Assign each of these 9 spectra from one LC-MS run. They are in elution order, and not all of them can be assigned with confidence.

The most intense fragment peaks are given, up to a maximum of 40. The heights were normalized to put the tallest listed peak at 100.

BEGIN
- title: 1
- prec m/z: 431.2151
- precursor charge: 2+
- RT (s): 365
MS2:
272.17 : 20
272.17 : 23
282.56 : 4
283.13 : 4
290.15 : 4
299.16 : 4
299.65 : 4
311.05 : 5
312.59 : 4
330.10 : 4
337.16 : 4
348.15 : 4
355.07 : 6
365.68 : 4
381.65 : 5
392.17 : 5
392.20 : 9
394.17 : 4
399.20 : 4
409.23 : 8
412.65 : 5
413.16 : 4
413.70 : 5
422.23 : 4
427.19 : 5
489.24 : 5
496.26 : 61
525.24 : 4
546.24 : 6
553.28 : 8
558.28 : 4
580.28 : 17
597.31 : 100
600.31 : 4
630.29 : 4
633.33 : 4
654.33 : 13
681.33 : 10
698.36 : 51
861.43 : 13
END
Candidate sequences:
* YTTSHPR (0.99)
Ion assignments:
272.17 y2
409.23 y3
496.26 y4
597.31 y5
299.16 y5++
698.36 y6
392.20 y3-NH3
580.28 y5-NH3
290.15 y5-H2O++
681.33 y6-NH3
348.15 b3-H2O
427.19 int. TTSH

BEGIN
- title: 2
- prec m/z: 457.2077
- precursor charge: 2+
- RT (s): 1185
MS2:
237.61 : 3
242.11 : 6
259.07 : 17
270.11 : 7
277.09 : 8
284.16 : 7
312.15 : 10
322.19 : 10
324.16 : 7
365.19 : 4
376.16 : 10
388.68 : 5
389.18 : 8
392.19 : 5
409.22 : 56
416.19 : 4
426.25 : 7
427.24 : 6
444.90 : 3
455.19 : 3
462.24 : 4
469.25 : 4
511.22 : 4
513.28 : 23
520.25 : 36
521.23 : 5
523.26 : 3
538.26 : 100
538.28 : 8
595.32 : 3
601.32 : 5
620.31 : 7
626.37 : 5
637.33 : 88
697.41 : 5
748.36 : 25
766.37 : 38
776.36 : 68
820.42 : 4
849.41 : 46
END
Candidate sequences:
* M(ox)EVESFR (0.99)
Ion assignments:
322.19 y2
409.22 y3
538.26 y4
637.33 y5
766.37 y6
277.09 b2
376.16 b3
392.19 y3-NH3
520.25 y4-H2O
521.23 y4-NH3
620.31 y5-NH3
748.36 y6-H2O
259.07 b2-H2O

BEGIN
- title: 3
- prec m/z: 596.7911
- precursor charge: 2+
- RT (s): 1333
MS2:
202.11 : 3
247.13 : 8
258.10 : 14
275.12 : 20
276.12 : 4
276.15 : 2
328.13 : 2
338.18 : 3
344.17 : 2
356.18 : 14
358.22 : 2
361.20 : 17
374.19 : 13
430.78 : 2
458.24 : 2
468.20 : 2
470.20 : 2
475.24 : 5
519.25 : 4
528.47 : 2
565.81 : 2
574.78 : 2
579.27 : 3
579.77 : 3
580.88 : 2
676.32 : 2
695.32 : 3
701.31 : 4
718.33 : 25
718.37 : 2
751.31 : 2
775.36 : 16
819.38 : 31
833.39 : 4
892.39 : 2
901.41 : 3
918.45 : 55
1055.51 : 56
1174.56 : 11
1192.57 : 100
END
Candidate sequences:
* HHVTPMEWR (0.99)
Ion assignments:
361.20 y2
718.33 y5
819.38 y6
918.45 y7
1055.51 y8
275.12 b2
374.19 b3
475.24 b4
519.25 y8-H2O++
356.18 b3-H2O
247.13 a2
1192.57 precursor
338.18 int. HVT

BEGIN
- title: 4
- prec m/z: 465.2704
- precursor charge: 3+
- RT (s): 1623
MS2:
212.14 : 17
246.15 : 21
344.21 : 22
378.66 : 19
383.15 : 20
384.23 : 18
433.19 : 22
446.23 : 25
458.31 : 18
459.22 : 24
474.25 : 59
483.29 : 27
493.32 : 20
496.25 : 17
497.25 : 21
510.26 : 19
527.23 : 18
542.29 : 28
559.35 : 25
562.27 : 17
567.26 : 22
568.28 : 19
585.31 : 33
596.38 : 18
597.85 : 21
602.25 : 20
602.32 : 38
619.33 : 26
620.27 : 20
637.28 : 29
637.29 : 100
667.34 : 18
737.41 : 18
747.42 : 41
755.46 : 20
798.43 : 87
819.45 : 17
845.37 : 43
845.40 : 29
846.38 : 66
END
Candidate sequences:
* VTGKPLPVQMAPR (0.90)
Ion assignments:
474.25 y4
602.32 y5
798.43 y7
483.29 b5
596.38 b6

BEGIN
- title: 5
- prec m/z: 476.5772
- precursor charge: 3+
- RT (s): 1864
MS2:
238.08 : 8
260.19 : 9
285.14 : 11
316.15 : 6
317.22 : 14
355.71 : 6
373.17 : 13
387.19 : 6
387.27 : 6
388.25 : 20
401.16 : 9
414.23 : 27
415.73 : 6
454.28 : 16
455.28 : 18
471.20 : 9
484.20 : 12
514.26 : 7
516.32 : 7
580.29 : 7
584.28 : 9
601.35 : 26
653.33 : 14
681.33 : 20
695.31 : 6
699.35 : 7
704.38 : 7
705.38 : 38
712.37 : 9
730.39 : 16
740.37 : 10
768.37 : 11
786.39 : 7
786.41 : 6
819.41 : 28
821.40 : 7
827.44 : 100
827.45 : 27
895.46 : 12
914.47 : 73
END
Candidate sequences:
* VEGDLSPEFHGLK (0.99)
Ion assignments:
260.19 y2
317.22 y3
454.28 y4
601.35 y5
730.39 y6
827.44 y7
414.23 y7++
914.47 y8
401.16 b4
514.26 b5
712.37 y6-H2O
373.17 a4
285.14 int. FH
316.15 int. DLS
471.20 int. EFHG

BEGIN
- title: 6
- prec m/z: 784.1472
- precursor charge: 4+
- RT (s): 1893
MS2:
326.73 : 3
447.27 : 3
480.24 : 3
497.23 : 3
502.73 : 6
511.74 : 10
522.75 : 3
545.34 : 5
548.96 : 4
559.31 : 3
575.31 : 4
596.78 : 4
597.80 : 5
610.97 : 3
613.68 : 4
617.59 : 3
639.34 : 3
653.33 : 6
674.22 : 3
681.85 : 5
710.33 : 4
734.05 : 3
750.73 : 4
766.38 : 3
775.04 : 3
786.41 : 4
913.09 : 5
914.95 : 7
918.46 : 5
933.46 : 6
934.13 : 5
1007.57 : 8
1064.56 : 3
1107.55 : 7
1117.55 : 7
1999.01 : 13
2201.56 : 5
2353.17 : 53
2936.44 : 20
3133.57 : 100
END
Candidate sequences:
* VVHVM(ox)THDSIGLGEDGPTHQPVEHVASLR (0.90)
Ion assignments:
545.34 y5
1007.57 y9
914.95 y17++
1999.01 y19
933.46 y26+++
511.74 b9++
596.78 b11++
653.33 b12++
681.85 b13++
775.04 b22+++
559.31 y10-H2O++
502.73 b9-H2O++
1117.55 b10-H2O
3133.57 precursor

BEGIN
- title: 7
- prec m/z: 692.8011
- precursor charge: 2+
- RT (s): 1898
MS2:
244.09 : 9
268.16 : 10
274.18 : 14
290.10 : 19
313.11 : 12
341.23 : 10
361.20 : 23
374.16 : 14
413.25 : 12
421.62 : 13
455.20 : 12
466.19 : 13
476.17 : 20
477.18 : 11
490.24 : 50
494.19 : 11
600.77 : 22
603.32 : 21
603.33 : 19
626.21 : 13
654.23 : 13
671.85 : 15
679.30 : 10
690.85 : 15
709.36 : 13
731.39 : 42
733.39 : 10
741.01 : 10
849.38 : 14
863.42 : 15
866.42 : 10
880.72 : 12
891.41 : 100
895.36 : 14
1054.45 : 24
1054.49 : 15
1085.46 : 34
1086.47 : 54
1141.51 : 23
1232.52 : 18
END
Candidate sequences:
* ADGSYC(cam)QLEWR (0.99)
Ion assignments:
361.20 y2
490.24 y3
603.32 y4
731.39 y5
891.41 y6
1054.49 y7
1141.51 y8
244.09 b3
494.19 b5
895.36 b8
313.11 b4-H2O
476.17 b5-H2O
466.19 a5

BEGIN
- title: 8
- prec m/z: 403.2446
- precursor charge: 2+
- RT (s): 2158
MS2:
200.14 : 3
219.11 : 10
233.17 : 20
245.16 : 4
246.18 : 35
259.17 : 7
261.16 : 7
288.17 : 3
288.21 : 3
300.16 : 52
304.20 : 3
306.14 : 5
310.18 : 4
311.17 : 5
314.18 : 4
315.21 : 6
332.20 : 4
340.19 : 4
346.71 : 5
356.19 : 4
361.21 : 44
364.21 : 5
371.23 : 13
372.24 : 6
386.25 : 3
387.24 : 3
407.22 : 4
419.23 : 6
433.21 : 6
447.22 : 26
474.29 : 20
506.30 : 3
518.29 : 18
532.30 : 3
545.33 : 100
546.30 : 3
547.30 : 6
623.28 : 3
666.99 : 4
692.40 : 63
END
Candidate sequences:
* LFAIDVK (0.99)
Ion assignments:
246.18 y2
361.21 y3
474.29 y4
545.33 y5
692.40 y6
346.71 y6++
261.16 b2
314.18 b3-H2O
233.17 a2
304.20 a3
219.11 int. FA
300.16 int. AID
447.22 int. FAID

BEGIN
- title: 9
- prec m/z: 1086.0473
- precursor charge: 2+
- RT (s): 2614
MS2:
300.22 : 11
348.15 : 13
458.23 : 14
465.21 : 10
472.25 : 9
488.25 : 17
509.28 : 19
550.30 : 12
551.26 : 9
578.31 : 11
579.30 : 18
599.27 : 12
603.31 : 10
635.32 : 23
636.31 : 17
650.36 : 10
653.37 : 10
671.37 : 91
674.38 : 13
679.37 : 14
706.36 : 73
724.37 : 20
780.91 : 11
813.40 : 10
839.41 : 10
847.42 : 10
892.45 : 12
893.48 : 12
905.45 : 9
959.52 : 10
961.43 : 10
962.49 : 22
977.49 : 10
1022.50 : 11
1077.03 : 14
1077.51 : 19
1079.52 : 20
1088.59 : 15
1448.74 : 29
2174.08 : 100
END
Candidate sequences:
* TFLGASFPAYSAWTPPAGTTK (0.60)
Ion assignments:
671.37 y7
905.45 y18++
724.37 b7
892.45 b9
653.37 y7-H2O
472.25 b5-H2O
706.36 b7-H2O
1077.03 precursor-H2O++
1077.51 precursor-NH3++

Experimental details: Source species: Caulobacter vibrioides NA1000. Recorded for this sample: strain: NA1000; material: whole cells. The proteins were cleaved with trypsin. The data come from timsTOF Pro.